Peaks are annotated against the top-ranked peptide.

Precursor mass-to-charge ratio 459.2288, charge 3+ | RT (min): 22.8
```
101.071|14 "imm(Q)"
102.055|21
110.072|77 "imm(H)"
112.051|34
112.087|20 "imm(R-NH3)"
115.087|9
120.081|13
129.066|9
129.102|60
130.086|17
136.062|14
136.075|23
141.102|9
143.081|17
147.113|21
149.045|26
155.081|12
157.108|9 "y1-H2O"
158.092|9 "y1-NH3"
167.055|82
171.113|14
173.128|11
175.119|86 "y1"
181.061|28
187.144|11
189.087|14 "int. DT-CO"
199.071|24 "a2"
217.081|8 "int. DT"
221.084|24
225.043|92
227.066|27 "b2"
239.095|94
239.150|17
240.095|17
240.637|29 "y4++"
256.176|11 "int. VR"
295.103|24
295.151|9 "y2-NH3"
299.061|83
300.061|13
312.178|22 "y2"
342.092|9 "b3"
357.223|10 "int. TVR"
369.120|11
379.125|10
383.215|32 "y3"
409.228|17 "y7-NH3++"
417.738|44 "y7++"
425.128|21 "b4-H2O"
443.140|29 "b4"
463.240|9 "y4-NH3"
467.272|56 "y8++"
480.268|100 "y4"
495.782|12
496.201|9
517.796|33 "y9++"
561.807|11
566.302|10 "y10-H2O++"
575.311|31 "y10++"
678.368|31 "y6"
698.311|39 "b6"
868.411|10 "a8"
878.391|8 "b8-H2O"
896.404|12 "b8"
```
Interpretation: [-17.0265]-QDDTVRPTPAHR - 0.99
Modifications: cyclisation to pyroglutamate on the N-terminus; Elemental formula: C57H90N20O20; Monoisotopic mass: 1374.6640 Da; Precursor mass error: +0.4 ppm; Bonds covered: 9 of 11; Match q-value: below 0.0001; Precursor neutral mass: 1374.665 Da

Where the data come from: In terms of species, the sample is from Drosophila melanogaster. Proteins were proteolysed with trypsin. Peptides were fragmented with HCD and the spectra were recorded on Q Exactive.